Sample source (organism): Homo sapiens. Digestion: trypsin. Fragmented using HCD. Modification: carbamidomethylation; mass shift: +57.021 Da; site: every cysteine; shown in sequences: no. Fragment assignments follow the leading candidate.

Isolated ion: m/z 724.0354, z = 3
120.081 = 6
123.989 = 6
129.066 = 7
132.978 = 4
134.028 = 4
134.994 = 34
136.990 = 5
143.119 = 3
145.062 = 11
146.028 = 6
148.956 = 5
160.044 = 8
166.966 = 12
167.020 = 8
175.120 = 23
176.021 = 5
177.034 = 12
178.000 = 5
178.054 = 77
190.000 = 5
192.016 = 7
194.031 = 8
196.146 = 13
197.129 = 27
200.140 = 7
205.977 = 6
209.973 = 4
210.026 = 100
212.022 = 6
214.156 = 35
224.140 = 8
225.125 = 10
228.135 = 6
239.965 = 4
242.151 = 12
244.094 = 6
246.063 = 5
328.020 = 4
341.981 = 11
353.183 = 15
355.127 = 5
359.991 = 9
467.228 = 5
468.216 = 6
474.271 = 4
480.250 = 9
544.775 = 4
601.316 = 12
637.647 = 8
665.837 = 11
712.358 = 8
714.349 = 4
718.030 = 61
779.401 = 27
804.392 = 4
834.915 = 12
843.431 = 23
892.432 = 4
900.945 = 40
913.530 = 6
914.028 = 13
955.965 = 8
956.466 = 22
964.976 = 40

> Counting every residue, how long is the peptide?
Residue count: 18.

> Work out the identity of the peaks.
175.120: y1; 200.140: internal LN-CO; 214.156: a2; 224.140: b2-H2O; 225.125: b2-NH3; 228.135: internal LN; 242.151: b2; 244.094: internal QD; 353.183: b3-NH3; 467.228: b4-H2O; 468.216: b4-NH3; 474.271: y4; 480.250: y8²⁺; 544.775: y9²⁺; 601.316: y10²⁺; 665.837: y11²⁺; 714.349: y12-NH3²⁺; 718.030: prec-H2O³⁺; 779.401: y13²⁺; 834.915: y14-NH3²⁺; 843.431: y14²⁺; 892.432: y15-NH3²⁺; 900.945: y15²⁺; 955.965: y16-H2O²⁺; 956.466: y16-NH3²⁺; 964.976: y16²⁺

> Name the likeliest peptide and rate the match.
QIQDQLNELEERAEALDR (confidence 0.99)